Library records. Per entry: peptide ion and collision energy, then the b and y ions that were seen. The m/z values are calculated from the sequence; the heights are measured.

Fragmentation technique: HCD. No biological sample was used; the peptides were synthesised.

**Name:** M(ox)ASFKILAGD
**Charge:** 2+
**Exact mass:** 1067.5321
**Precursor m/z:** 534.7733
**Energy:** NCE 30
134.045 [63%] "y1"
191.066 [100%] "y2"
219.080 [91%] "b2"
262.103 [40%] "y3"
306.112 [17%] "b3"
375.187 [13%] "y4"
404.225 [8%] "b7(2+)"
453.180 [6%] "b4"
488.271 [8%] "y5"
581.275 [10%] "b5"
616.366 [27%] "y6"
694.359 [24%] "b6"
763.435 [27%] "y7"
807.443 [30%] "b7"
850.467 [57%] "y8"
878.480 [18%] "b8"
921.504 [16%] "y9"
$$$$

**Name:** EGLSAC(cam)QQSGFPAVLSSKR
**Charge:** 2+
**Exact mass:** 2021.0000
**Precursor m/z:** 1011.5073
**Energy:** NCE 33
175.119 [16%] "y1"
187.071 [6%] "b2"
300.155 [4%] "b3"
303.214 [4%] "y2"
387.187 [2%] "b4"
390.246 [7%] "y3"
458.225 [5%] "b5"
477.278 [27%] "y4"
590.362 [33%] "y5"
618.255 [3%] "b6"
689.430 [10%] "y6"
746.314 [3%] "b7"
760.468 [5%] "y7"
782.899 [7%] "y14(2+)"
818.417 [4%] "y15(2+)"
857.520 [100%] "y8"
861.933 [8%] "y16(2+)"
874.372 [2%] "b8"
946.986 [4%] "y18(2+)"
1004.589 [13%] "y9"
1018.426 [1%] "b10"
1061.610 [36%] "y10"
1148.642 [53%] "y11"
1165.494 [4%] "b11"
1276.701 [29%] "y12"
1404.759 [15%] "y13"
1564.790 [7%] "y14"
1635.827 [1%] "y15"
$$$$

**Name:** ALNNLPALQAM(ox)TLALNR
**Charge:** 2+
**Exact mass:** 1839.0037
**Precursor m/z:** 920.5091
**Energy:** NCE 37
175.119 [35%] "y1"
185.128 [59%] "b2"
289.162 [18%] "y2"
299.171 [59%] "b3"
402.246 [29%] "y3"
413.214 [71%] "b4"
473.283 [41%] "y4"
526.298 [59%] "b5"
586.367 [41%] "y5"
657.864 [12%] "y12(2+)"
687.415 [41%] "y6"
834.450 [12%] "y7"
905.487 [29%] "y8"
1033.546 [24%] "y9"
1146.630 [18%] "y10"
1217.667 [12%] "y11"
1314.720 [100%] "y12"
$$$$

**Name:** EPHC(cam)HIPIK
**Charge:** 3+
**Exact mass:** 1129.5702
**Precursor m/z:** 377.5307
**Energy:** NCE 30
147.113 [83%] "y1"
179.128 [14%] "y3(2+)"
227.103 [3%] "b2"
260.197 [41%] "y2"
304.200 [3%] "y5(2+)"
357.250 [100%] "y3"
384.215 [5%] "y6(2+)"
452.745 [9%] "y7(2+)"
470.334 [8%] "y4"
661.251 [7%] "b5"
767.423 [4%] "y6"
$$$$

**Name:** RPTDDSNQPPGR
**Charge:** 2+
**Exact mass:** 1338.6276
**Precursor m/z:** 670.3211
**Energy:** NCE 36
175.119 [14%] "y1"
426.246 [47%] "y4"
457.702 [11%] "b8(2+)"
470.236 [60%] "b4"
585.263 [70%] "b5"
755.379 [100%] "y7"
786.338 [13%] "b7"
870.406 [89%] "y8"
914.396 [69%] "b8"
1086.481 [15%] "y10"
1165.523 [10%] "b11"
1183.534 [58%] "y11"
$$$$

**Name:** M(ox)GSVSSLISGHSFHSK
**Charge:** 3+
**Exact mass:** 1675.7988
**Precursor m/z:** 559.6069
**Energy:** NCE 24
147.113 [2%] "y1"
205.064 [49%] "b2"
234.145 [8%] "y2"
292.096 [16%] "b3"
371.204 [3%] "y3"
371.685 [4%] "y6(2+)"
391.165 [5%] "b4"
400.196 [5%] "y7(2+)"
443.712 [16%] "y8(2+)"
478.197 [2%] "b5"
500.254 [17%] "y9(2+)"
518.272 [2%] "y4"
536.758 [2%] "b11(2+)"
556.796 [13%] "y10(2+)"
565.229 [1%] "b6"
600.312 [29%] "y11(2+)"
605.304 [7%] "y5"
643.828 [100%] "y12(2+)"
678.313 [5%] "b7"
693.362 [67%] "y13(2+)"
722.338 [4%] "b14(2+)"
736.878 [44%] "y14(2+)"
742.363 [4%] "y6"
765.389 [45%] "y15(2+)"
799.385 [6%] "y7"
886.417 [14%] "y8"
999.501 [3%] "y9"
$$$$